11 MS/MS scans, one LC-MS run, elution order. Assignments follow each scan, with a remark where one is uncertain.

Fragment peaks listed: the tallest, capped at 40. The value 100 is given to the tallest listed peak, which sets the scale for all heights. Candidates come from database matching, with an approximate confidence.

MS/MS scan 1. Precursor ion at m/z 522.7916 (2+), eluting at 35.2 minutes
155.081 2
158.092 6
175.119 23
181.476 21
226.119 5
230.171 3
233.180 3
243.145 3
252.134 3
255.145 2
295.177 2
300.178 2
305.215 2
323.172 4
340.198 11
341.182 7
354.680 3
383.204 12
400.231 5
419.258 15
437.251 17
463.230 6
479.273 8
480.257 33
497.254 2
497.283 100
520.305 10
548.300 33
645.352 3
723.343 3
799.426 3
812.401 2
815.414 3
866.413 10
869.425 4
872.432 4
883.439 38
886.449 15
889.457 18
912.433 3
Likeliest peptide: [TMTpro]-NEPPGAR (confident)
Share of listed intensity explained: 58%
Peaks accounted for:
  155.081 int(PG)
  158.092 y1-NH3
  175.119 y1
  226.119 int(PGA)
  252.134 int(PPG)
  305.215 tag ion
  323.172 int(PPGA)
  383.204 y4-NH3
  400.231 y4
  419.258 b1
  480.257 y5-NH3
  497.283 y5
  520.305 a2
  548.300 b2
  645.352 b3
  799.426 b5

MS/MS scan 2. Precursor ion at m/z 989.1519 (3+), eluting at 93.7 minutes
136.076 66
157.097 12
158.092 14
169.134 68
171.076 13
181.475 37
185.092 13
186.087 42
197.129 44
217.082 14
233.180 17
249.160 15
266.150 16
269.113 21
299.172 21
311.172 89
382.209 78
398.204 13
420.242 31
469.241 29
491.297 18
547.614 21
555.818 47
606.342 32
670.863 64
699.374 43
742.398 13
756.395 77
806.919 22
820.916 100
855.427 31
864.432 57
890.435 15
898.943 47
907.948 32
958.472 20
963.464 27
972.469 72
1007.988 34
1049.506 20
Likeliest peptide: [TMTpro]-DK[TMTpro]EETEGNESSEATSPVNAIYS (confident)
Share of listed intensity explained: 85%
Peaks accounted for:
  136.076 Imm-Y
  157.097 int(SP-CO)
  158.092 int(NA-CO)
  169.134 int(PV-CO)
  185.092 int(SP)
  186.087 int(NA)
  197.129 int(PV)
  217.082 int(ES)
  269.113 y2
  299.172 int(NAI)
  311.172 int(PVN)
  382.209 int(PVNA)
  398.204 int(SPVN)
  420.242 b1
  491.297 b3 2+
  555.818 b4 2+
  606.342 b5 2+
  670.863 b6 2+
  699.374 b7 2+
  756.395 b8 2+
  820.916 b9 2+
  855.427 b10-H2O 2+
  864.432 b10 2+
  898.943 b11-H2O 2+
  907.948 b11 2+
  963.464 b12-H2O 2+
  972.469 b12 2+
  1007.988 b13 2+
  1049.506 b14-H2O 2+

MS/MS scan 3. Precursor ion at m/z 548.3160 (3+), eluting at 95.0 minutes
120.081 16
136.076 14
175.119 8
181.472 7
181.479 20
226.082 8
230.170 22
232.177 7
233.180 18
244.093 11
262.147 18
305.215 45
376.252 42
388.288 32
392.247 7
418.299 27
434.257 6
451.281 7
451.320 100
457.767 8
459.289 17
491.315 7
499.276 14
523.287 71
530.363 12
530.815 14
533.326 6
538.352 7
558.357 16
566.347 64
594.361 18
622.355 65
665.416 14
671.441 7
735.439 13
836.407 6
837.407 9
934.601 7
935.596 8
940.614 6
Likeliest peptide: [TMTpro]-AM[Oxidation]VLNEVDK[TMTpro] (confident)
Share of listed intensity explained: 61%
Peaks accounted for:
  226.082 int(NE-H2O)
  244.093 int(NE)
  305.215 tag ion
  376.252 b1
  451.320 y1
  459.289 b2-CH4SO
  523.287 b2
  558.357 b3-CH4SO
  566.347 y2
  594.361 a3
  622.355 b3
  665.416 y3
  671.441 b4-CH4SO
  735.439 b4

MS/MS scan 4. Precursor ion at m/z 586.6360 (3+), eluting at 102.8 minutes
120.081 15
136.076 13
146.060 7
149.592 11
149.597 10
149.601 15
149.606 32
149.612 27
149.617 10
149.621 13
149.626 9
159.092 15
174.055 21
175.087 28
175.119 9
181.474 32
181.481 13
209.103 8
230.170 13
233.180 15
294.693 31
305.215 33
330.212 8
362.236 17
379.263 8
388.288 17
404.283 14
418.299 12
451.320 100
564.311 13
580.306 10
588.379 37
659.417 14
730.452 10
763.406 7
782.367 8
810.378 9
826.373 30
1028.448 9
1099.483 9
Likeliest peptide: [TMTpro]-GW[Oxidation]MDW[Dioxidation]AAHK[TMTpro] (fairly confident)
Share of listed intensity explained: 43%
Peaks accounted for:
  159.092 Imm-W
  294.693 y2 2+
  305.215 tag ion
  330.212 y3 2+
  362.236 b1
  451.320 y1
  564.311 b2
  588.379 y2
  659.417 y3
  730.452 y4
  810.378 b4
  1028.448 b5
  1099.483 b6

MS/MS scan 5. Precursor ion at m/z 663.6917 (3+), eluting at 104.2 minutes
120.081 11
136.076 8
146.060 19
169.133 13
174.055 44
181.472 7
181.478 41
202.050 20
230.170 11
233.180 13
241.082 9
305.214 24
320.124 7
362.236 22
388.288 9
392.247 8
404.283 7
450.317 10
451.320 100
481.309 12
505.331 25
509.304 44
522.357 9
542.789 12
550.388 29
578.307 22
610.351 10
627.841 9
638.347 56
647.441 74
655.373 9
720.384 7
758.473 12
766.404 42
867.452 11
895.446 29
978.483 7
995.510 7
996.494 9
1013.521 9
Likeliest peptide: [TMTpro]-GFEQETW[Dioxidation]QPVK[TMTpro] (fairly confident)
Share of listed intensity explained: 60%
Peaks accounted for:
  120.081 Imm-F
  305.214 tag ion
  320.124 int(TW[Dioxidation])
  362.236 b1
  451.320 y1
  481.309 a2
  509.304 b2
  550.388 y2
  610.351 a3
  638.347 b3
  647.441 y3
  758.473 y4-NH3
  766.404 b4
  867.452 a5
  895.446 b5
  978.483 b6-H2O
  996.494 b6

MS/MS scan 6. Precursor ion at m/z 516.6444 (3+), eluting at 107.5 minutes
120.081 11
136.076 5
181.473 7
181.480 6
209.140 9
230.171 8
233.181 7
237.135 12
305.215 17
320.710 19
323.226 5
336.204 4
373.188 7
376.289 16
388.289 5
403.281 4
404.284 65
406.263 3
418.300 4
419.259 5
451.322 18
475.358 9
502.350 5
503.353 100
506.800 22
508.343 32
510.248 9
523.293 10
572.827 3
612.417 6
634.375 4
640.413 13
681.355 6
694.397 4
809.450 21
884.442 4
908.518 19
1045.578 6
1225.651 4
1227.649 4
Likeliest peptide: [TMTpro]-VVHVN[Ammonia-loss]GFGK[TMTpro] (leaning)
Peaks accounted for:
  120.081 Imm-F
  209.140 int(VH-CO)
  237.135 int(VH)
  305.215 tag ion
  320.710 b3 2+
  336.204 int(VHV)
  376.289 a1
  404.284 b1
  451.322 y1
  475.358 a2
  503.353 b2
  508.343 y2
  523.293 y7 2+
  572.827 y8 2+
  612.417 a3
  640.413 b3
  809.450 y5
  908.518 y6
  1045.578 y7

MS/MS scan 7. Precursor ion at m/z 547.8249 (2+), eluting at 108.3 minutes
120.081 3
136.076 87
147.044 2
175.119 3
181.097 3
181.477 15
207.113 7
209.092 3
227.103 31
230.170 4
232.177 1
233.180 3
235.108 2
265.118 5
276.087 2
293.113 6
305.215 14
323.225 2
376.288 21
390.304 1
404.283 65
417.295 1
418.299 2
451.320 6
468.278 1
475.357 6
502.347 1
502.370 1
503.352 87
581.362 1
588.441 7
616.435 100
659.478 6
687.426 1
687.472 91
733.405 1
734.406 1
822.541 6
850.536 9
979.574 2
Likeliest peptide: [TMTpro]-VVLAYEP (fairly confident)
Share of listed intensity explained: 90%
Peaks accounted for:
  136.076 Imm-Y
  207.113 int(AY-CO)
  227.103 y2-H2O
  235.108 int(AY)
  265.118 int(YE-CO)
  293.113 int(YE)
  305.215 tag ion
  376.288 a1
  404.283 b1
  475.357 a2
  503.352 b2
  588.441 a3
  616.435 b3
  659.478 a4
  687.472 b4
  822.541 a5
  850.536 b5
  979.574 b6

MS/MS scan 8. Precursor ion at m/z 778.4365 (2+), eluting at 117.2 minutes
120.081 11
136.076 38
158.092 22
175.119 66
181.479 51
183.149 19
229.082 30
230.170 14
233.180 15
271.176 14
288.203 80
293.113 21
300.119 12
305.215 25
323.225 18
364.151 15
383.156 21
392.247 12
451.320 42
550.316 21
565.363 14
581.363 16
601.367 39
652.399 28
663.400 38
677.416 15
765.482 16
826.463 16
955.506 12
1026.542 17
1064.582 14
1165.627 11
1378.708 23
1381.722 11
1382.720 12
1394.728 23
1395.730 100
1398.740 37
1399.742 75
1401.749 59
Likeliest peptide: [TMTpro]-STGIYEALELR (confident)
Share of listed intensity explained: 37%
Peaks accounted for:
  136.076 Imm-Y
  158.092 y1-NH3
  175.119 y1
  271.176 y2-NH3
  288.203 y2
  305.215 tag ion
  364.151 int(YEA)
  392.247 b1
  550.316 b3
  601.367 y5
  663.400 b4
  826.463 b5
  955.506 b6
  1026.542 b7

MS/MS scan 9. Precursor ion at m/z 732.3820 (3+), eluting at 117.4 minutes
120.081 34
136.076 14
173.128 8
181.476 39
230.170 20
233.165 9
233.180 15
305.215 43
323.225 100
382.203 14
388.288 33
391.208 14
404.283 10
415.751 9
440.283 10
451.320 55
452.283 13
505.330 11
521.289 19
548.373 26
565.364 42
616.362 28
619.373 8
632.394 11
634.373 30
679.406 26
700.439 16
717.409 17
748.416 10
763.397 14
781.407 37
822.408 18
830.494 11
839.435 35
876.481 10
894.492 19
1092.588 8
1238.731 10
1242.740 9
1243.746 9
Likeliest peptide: [TMTpro]-ESLM[Oxidation]LFDSIC[Carbamidomethyl]NNK[TMTpro] (confident)
Share of listed intensity explained: 52%
Peaks accounted for:
  120.081 Imm-F
  305.215 tag ion
  451.320 y1
  521.289 b2
  565.364 y2
  616.362 b3-H2O
  634.373 b3
  679.406 y3
  717.409 b4-CH4SO
  763.397 b4-H2O
  781.407 b4
  822.408 y4-NH3
  830.494 b5-CH4SO
  839.435 y4
  876.481 b5-H2O
  894.492 b5
  1092.588 b7-CH4SO

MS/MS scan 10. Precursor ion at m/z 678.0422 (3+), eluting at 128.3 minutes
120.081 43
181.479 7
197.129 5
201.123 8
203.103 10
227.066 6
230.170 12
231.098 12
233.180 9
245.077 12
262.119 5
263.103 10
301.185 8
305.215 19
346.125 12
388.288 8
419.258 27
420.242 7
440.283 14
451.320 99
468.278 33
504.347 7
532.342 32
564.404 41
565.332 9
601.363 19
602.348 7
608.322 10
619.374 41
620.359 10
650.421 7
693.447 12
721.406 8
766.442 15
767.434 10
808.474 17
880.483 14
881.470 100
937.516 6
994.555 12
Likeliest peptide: [TMTpro]-NLSFN[Deamidated]ITEDELK[TMTpro] (confident)
Share of listed intensity explained: 76%
Peaks accounted for:
  120.081 Imm-F
  201.123 int(LS)
  203.103 int(TE-CO)
  227.066 int(ED-H2O)
  231.098 int(TE)
  245.077 int(ED)
  263.103 int(FN[Deamidated])
  305.215 tag ion
  346.125 int(TED)
  419.258 b1
  451.320 y1
  504.347 a2
  532.342 b2
  564.404 y2
  601.363 b3-H2O
  602.348 b3-NH3
  619.374 b3
  693.447 y3
  766.442 b4
  808.474 y4
  881.470 b5
  937.516 y5
  994.555 b6

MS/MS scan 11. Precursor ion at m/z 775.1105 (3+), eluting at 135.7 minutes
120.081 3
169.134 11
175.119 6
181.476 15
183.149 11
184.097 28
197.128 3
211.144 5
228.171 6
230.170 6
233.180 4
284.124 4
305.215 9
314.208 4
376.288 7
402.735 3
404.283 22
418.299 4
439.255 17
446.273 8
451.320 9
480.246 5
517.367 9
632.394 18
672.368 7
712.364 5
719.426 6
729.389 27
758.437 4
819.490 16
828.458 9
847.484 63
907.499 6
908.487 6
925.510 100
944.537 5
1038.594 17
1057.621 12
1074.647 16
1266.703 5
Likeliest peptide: [TMTpro]-VLDSGAPIK[Succinyl]IPVGPETLGR (fairly confident)
Share of listed intensity explained: 81%
Peaks accounted for:
  169.134 int(PV-CO)
  175.119 y1
  183.149 int(PI-CO)
  197.128 int(PV)
  211.144 int(PI)
  284.124 int(GPE)
  305.215 tag ion
  376.288 a1
  404.283 b1
  439.255 int(PIK[Succinyl])
  446.273 y4
  480.246 int(PVGPE)
  517.367 b2
  632.394 b3
  672.368 y6
  712.364 y7-NH3
  719.426 b4
  729.389 y7
  758.437 b5-H2O
  819.490 a6
  828.458 y8
  847.484 b6
  907.499 y9-H2O
  908.487 y9-NH3
  925.510 y9
  944.537 b7
  1038.594 y10
  1057.621 b8
  1266.703 y11

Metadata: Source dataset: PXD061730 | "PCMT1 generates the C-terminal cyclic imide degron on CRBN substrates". The study covers Homo sapiens and Mus musculus. Sample details: run type: fraction series; material: hippocampus; tmt channels: wild type and Crbn knockout mice (4 each); fraction: 7. Proteolytic enzyme: trypsin. MS2 spectra: HCD, acquired on Orbitrap Eclipse.